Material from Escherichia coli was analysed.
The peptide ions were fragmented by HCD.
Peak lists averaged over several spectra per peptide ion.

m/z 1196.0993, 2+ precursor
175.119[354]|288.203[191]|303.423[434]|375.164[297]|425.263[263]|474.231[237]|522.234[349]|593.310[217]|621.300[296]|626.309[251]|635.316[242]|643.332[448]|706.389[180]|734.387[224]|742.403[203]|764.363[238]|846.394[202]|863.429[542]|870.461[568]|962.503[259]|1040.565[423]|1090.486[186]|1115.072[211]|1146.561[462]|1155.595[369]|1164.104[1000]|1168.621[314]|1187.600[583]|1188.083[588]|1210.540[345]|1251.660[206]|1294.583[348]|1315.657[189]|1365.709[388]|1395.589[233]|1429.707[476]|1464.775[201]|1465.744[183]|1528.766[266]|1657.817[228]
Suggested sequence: VPYNFLEVNM(ox)QGIQVW(diox)HLR (99%)
Modified residues: oxidation on M10 and dioxidation on W16
Elemental formula: C109H163N29O30S
Monoisotopic mass: 2390.1841 Da
Intensity explained: 83%
From protein: Outer membrane protein Slp (slp, P37194)
Taxon: Escherichia coli
Residues the ladder does not order: P2-N4, G12-I13
Peak assignments:
175.119,y1
288.203,y2
375.164,internal PYN
425.263,y3
474.231,b4
522.234,internal PYNF
593.310,a5
621.300,b5
626.309,y4-17
635.316,internal PYNFL
643.332,y4
706.389,a6
734.387,b6
742.403,y5
764.363,internal PYNFLE
846.394,b7-17
863.429,b7
870.461,y6
962.503,b8
1040.565,y8
1146.561,y18(2+)
1164.104,precursor-64(2+)
1168.621,y9
1187.600,precursor-17(2+)
1188.083,precursor-17(2+) isotope
1251.660,y10-64
1315.657,y10
1365.709,y11-64
1429.707,y11
1464.775,y12-64
1528.766,y12
1657.817,y13